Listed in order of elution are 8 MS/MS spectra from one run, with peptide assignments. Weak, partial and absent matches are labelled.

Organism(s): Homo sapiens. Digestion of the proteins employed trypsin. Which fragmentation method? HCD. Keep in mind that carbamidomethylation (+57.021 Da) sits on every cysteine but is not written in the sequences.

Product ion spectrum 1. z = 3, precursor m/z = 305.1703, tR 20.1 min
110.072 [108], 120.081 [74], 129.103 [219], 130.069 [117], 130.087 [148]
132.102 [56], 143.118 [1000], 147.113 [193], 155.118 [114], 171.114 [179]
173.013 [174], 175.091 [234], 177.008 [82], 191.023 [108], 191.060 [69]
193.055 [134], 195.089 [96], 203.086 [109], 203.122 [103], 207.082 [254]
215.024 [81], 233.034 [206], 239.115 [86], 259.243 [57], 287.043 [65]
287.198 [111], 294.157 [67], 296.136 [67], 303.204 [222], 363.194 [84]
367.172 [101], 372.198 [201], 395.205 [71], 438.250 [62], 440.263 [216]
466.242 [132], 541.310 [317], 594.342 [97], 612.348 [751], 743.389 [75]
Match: AVMATHGVK (confidence 0.99)
Mods: none
Fragment matches:
- immonium H, 110.072
- y1-H2O, 129.103
- y1-NH3, 130.087
- a2, 143.118
- y1, 147.113
- b2, 171.114
- int. MA-CO, 175.091
- int. HG, 195.089
- int. MA, 203.086
- int. TH, 239.115
- int. HGV, 294.157
- int. THG, 296.136
- y3, 303.204
- y7-H2O^2, 363.194
- int. ATHG, 367.172
- y7^2, 372.198
- int. THGV, 395.205
- y4, 440.263
- y5, 541.310
- y6-H2O, 594.342
- y6, 612.348
- y7, 743.389

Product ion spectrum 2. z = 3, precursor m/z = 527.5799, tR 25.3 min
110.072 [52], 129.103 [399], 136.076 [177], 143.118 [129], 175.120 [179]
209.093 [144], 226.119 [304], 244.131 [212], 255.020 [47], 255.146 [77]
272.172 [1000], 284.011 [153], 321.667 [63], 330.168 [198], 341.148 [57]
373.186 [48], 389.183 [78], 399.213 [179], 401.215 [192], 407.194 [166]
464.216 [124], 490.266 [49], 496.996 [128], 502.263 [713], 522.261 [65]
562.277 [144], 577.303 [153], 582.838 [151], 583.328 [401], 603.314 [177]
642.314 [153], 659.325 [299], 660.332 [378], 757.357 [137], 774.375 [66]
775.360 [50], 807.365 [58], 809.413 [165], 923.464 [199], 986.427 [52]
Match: DKYGIN[+0.9840]DNGTTEPR (confidence 0.50); DKYGINDN[+0.9840]GTTEPR (confidence 0.50)
Too few site-determining ions to place the modification firmly.
Fragment matches, assuming the first:
- immonium Y, 136.076
- y1, 175.120
- b2-H2O, 226.119
- b2, 244.131
- y2-NH3, 255.146
- y2, 272.172
- y6-H2O^2, 321.667
- b3-H2O, 389.183
- y3, 401.215
- b3, 407.194
- b4, 464.216
- y4, 502.263
- b5, 577.303
- y5, 603.314
- y6-H2O, 642.314
- y6, 660.332
- y7-NH3, 757.357
- y7, 774.375
- b7, 807.365
- y9-H2O, 986.427

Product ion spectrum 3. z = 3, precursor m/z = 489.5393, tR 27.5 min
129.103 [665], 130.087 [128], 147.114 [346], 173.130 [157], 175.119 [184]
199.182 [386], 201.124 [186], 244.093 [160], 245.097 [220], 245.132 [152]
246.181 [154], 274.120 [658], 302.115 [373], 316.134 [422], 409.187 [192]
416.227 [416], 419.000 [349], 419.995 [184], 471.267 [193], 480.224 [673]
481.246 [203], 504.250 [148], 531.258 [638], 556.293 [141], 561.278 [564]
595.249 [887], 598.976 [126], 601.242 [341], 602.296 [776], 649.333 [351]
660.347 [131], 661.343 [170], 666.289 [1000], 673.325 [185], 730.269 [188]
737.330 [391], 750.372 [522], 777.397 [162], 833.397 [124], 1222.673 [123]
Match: DWGQNEAADAM[+15.9949]SR (confidence 0.99)
Mods: oxidation on M11
Fragment matches:
- y1, 175.119
- a2, 274.120
- b2, 302.115
- y3, 409.187
- y4-CH4SO, 416.227
- y4, 480.224
- y5, 595.249
- b5, 601.242
- y6, 666.289
- y7-CH4SO, 673.325
- y7, 737.330

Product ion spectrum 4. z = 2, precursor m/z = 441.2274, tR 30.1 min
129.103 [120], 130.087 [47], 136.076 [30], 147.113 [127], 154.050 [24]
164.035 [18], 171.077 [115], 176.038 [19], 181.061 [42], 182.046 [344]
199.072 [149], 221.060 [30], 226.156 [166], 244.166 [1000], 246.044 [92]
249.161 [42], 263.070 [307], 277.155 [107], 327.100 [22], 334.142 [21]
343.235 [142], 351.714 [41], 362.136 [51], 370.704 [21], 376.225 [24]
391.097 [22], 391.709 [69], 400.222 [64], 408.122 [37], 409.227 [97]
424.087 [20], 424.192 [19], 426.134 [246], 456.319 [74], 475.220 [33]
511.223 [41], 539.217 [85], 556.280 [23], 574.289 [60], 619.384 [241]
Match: DM[+15.9949]YLVPK (confidence 0.99)
Mods: oxidation on M2
Fragment matches:
- y1-H2O, 129.103
- y1-NH3, 130.087
- immonium Y, 136.076
- y1, 147.113
- b2-CH4SO, 199.072
- y2-H2O, 226.156
- y2, 244.166
- int. YL-CO, 249.161
- b2, 263.070
- int. YL, 277.155
- y3, 343.235
- b3-CH4SO, 362.136
- int. YLV, 376.225
- b3-H2O, 408.122
- precursor-CH4SO^2, 409.227
- int. M[+15.9949]YL, 424.192
- b3, 426.134
- y4, 456.319
- b4-CH4SO, 475.220
- a4, 511.223
- b4, 539.217
- b5-CH4SO, 574.289
- y5, 619.384

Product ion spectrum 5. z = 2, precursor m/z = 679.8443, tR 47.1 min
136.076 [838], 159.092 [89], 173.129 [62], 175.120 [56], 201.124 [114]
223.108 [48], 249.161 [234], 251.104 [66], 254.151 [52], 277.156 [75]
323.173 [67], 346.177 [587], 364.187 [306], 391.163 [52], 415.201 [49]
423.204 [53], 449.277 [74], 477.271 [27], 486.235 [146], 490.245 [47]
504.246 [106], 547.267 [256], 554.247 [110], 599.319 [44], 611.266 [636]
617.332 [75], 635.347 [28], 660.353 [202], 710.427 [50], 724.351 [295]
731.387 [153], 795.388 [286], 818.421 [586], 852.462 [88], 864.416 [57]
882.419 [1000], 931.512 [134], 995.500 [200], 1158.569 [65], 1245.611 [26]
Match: LSYISALGMM[+15.9949]TR (confidence 0.95); LSYISALGM[+15.9949]MTR (confidence 0.05)
Too few site-determining ions to place the modification firmly.
Mods: oxidation on M10
Fragment matches, assuming the first:
- immonium Y, 136.076
- a2, 173.129
- y1, 175.120
- b2, 201.124
- int. SY-CO, 223.108
- int. YI-CO, 249.161
- int. SY, 251.104
- int. YI, 277.156
- b3-H2O, 346.177
- b3, 364.187
- y3, 423.204
- a4, 449.277
- b4, 477.271
- y4-CH4SO, 490.245
- y5-CH4SO, 547.267
- y4, 554.247
- y5, 611.266
- b6-H2O, 617.332
- b6, 635.347
- y6-CH4SO, 660.353
- y6, 724.351
- y7-CH4SO, 731.387
- y7, 795.388
- y8-CH4SO, 818.421
- y8-H2O, 864.416
- y8, 882.419
- y9-CH4SO, 931.512
- y9, 995.500
- y10, 1158.569
- y11, 1245.611

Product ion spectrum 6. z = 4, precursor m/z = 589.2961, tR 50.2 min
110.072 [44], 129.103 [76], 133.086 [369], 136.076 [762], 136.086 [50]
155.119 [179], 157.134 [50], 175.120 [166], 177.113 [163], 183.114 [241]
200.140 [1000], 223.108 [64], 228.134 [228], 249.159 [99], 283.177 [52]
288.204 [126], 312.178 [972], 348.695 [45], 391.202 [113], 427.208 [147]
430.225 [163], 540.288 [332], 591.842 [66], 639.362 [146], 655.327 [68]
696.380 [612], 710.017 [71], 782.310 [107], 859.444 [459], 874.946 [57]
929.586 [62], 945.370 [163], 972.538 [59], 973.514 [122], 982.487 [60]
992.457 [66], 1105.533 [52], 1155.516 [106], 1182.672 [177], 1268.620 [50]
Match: NLYSQDN[+0.9840]QHAPLLYGVLDHR (confidence 0.60); NLYSQDNQ[+0.9840]HAPLLYGVLDHR (confidence 0.35)
Too few site-determining ions to place the modification firmly.
Fragment matches, assuming the first:
- immonium H, 110.072
- immonium Y, 136.076
- y1, 175.120
- a2, 200.140
- b2, 228.134
- y2, 312.178
- y6^2, 348.695
- b3, 391.202
- y3, 427.208
- y7^2, 430.225
- y4, 540.288
- y10^2, 591.842
- y5, 639.362
- y17^3, 655.327
- y6, 696.380
- y7, 859.444
- y15^2, 874.946
- y8, 972.538
- y17^2, 982.487
- y10, 1182.672

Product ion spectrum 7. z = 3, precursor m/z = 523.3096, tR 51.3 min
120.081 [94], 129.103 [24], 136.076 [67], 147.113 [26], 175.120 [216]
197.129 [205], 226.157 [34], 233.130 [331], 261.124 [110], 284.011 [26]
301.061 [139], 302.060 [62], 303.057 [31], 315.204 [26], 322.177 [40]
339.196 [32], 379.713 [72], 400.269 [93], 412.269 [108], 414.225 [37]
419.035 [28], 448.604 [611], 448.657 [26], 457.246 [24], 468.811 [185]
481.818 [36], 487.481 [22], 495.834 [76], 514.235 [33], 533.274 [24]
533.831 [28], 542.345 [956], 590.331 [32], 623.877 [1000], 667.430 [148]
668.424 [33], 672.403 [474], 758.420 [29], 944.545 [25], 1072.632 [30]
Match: [-17.0265]-QLPYFIRPAVPKR (confidence 0.99)
Mods: cyclisation to pyroglutamate on the N-terminus
Fragment matches:
- immonium F, 120.081
- immonium Y, 136.076
- y1, 175.120
- a2, 197.129
- int. PK, 226.157
- int. PY-CO, 233.130
- int. PY, 261.124
- b3, 322.177
- y3, 400.269
- y7^2, 412.269
- y11^3, 448.604
- y8^2, 468.811
- y9-NH3^2, 533.831
- y9^2, 542.345
- y10^2, 623.877
- y6, 667.430
- y11^2, 672.403

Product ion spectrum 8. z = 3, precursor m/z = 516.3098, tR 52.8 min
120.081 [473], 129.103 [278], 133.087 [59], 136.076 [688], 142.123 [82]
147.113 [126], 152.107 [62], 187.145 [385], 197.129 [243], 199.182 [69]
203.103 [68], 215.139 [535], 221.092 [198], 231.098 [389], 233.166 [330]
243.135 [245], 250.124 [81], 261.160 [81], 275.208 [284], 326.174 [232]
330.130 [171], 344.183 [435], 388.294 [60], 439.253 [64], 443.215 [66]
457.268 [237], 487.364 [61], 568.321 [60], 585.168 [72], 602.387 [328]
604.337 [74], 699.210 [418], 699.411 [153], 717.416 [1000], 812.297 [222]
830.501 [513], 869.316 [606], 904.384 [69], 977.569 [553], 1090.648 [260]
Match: LTEIIFLN[+0.9840]DVIKK (confidence 0.99)
Mods: deamidation on N8
Fragment matches:
- immonium F, 120.081
- y1-H2O, 129.103
- y1, 147.113
- a2, 187.145
- b2-H2O, 197.129
- int. TE-CO, 203.103
- b2, 215.139
- int. TE, 231.098
- int. IF-CO, 233.166
- int. EI, 243.135
- int. IF, 261.160
- y2, 275.208
- b3-H2O, 326.174
- int. N[+0.9840]DV, 330.130
- b3, 344.183
- y3, 388.294
- b4-H2O, 439.253
- int. LN[+0.9840]DV, 443.215
- b4, 457.268
- y4, 487.364
- y5, 602.387
- b6-H2O, 699.411
- b6, 717.416
- b7, 830.501
- y8, 977.569
- y9, 1090.648